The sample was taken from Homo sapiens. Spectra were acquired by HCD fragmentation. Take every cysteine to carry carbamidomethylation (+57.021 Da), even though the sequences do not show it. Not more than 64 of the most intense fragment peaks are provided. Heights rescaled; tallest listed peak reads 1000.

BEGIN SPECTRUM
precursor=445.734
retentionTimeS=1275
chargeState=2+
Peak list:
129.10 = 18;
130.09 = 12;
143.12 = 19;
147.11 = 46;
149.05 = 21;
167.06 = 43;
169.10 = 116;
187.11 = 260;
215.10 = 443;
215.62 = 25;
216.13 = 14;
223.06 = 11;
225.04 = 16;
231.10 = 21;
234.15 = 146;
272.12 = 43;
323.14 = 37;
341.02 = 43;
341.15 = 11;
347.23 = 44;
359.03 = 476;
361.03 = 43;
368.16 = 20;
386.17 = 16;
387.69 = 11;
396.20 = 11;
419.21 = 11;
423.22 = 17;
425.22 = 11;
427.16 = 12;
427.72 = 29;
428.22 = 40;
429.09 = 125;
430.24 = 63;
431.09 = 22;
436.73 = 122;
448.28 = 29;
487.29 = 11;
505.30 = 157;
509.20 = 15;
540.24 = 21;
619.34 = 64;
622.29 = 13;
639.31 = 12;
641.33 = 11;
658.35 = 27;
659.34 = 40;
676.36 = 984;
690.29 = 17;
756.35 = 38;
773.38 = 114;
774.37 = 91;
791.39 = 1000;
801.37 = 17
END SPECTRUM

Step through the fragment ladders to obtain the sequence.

The precursor has m/z 445.734 and charge 2+, which gives a neutral mass of 889.453 Da.

y series, C-terminal end first, starting from the mass of water plus a proton (19.018):
y1 147.11: +128.09 = K
y2 234.15: +87.04 = S
y3 347.23: +113.08 = L/I
y4 448.28: +101.05 = T
y5 505.30: +57.02 = G
y6 619.34: +114.04 = N
y7 676.36: +57.02 = G
y8 791.39: +115.03 = D
From the end of the y ladder to the whole peptide (MH+): 99.07 = V

b series read N-terminus first; origin at a proton (1.007):
b2 215.10: +214.09 = possibly D + V (order not shown)
b3 272.12: +57.02 = G
b4 386.17: +114.05 = N

The spectrum is assigned to VDGNGTISK, calculated mass 889.451 Da. The mass differences alone cannot distinguish L from I.

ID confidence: confident, 99%
Matched peaks: y1 at 147.11; y2 at 234.15; y3 at 347.23; y4 at 448.28; y5 at 505.30; y6 at 619.34; y7 at 676.36; y8 at 791.39; y8²⁺ at 396.20; b2 at 215.10; b3 at 272.12; b4 at 386.17; y1-H2O at 129.10; y1-NH3 at 130.09; y2-H2O at 216.13; y5-H2O at 487.29; y7-H2O at 658.35; y7-NH3 at 659.34; y8-H2O at 773.38; y8-NH3²⁺ at 387.69; b4-H2O at 368.16; b7-H2O at 639.31; a2 at 187.11; parent-H2O²⁺ at 436.73